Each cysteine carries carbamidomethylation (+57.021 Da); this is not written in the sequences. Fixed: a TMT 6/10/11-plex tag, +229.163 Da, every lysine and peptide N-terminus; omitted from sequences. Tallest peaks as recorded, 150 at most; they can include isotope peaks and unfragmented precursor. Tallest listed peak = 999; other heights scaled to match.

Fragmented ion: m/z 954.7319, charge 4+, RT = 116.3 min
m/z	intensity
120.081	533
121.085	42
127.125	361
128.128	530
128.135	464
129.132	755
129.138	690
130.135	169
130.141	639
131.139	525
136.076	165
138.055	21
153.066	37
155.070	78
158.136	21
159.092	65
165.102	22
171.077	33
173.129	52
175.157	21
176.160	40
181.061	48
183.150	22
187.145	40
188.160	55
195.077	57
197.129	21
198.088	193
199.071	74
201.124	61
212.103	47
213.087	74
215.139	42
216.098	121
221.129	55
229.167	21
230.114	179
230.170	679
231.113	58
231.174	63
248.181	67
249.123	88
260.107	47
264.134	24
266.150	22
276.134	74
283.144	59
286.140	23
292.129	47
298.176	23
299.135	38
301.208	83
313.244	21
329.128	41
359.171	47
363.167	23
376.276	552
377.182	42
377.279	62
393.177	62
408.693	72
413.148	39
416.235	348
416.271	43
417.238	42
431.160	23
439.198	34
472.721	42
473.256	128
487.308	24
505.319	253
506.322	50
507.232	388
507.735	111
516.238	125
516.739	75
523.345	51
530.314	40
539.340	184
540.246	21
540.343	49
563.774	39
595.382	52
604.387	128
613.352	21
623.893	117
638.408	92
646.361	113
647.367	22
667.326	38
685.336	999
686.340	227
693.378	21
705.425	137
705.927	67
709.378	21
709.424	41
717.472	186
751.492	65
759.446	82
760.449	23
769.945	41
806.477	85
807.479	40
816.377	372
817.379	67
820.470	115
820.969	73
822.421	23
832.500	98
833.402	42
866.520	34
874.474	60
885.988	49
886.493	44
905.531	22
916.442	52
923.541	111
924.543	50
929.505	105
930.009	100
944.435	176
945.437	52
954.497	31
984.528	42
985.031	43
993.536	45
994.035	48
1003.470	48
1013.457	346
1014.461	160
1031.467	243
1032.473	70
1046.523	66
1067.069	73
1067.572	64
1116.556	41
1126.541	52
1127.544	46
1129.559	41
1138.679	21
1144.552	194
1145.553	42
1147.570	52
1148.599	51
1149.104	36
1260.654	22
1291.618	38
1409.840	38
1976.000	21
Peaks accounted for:
376.28  y1 +K
505.32  y2 +E
604.39  y3 +V
717.47  y4 +L
832.50  y5 +D
595.38  y6++ +K
623.89  y7++ +G
1409.84  y8 +Y
705.43  y8++
769.95  y9++ +E
820.47  y10++ +T
885.99  y11++ +M
929.51  y12++ +S
993.54  y13++ +Q
1067.07  y14++ +F
1148.60  y15++ +Y
301.21  b1 +A
416.24  b2 +D
473.26  b3 +G
685.34  b5 +PD
816.38  b6 +M
944.44  b7 +Q
1031.47  b8 +S
1144.55  b9 +L
1291.62  b10 +F
487.31  y2-H2O
984.53  y13-H2O++
667.33  b5-H2O
1013.46  b8-H2O
1126.54  b9-H2O
916.44  a7
1003.47  a8
1116.56  a9
173.13  internal SL-CO
198.09  internal QS-H2O
201.12  internal SL
212.10  internal TQ-H2O
213.09  internal PD
216.10  internal QS
221.13  internal FT-CO
230.11  internal TQ
231.11  internal FT-H2O
249.12  internal FT
260.11  internal MQ
264.13  internal QY-CO
276.13  internal FQ
292.13  internal QY
359.17  internal FTQ-H2O
363.17  internal FQS
377.18  internal FTQ
393.18  internal TQY
439.20  internal QYF
530.31  internal GKD
540.25  internal FTQY
693.38  internal YGKD
120.08  imm F
136.08  imm Y
230.17  tag ion
127.13  tag reporter
128.13  tag reporter
128.14  tag reporter
129.13  tag reporter
129.14  tag reporter
130.14  tag reporter
130.14  tag reporter
131.14  tag reporter
121.09  imm F isotope
231.17  tag ion isotope
377.28  y1 isotope
417.24  b2 isotope
506.32  y2 isotope
686.34  b5 isotope
705.93  y8++ isotope
817.38  b6 isotope
820.97  y10++ isotope
886.49  y11++ isotope
930.01  y12++ isotope
945.44  b7 isotope
985.03  y13-H2O++ isotope
994.04  y13++ isotope
1014.46  b8-H2O isotope
1032.47  b8 isotope
1067.57  y14++ isotope
1127.54  b9-H2O isotope
1145.55  b9 isotope
1149.10  y15++ isotope
Possible peptides:
1. ADGPDMQSLFTQYFQSMTEYGKDLVEK (0.99)
Monoisotopic mass: 3814.9042 Da; Error: -1.5 ppm; Intensity explained: 80%; Cleavages seen: 24 of 26; Protein's organism: Mus musculus; Observed mass: 3814.898 Da

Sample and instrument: The sample analysed here came from Mus musculus. Sample details: material: liver. Protease used: trypsin. Spectra were acquired on Q Exactive HF.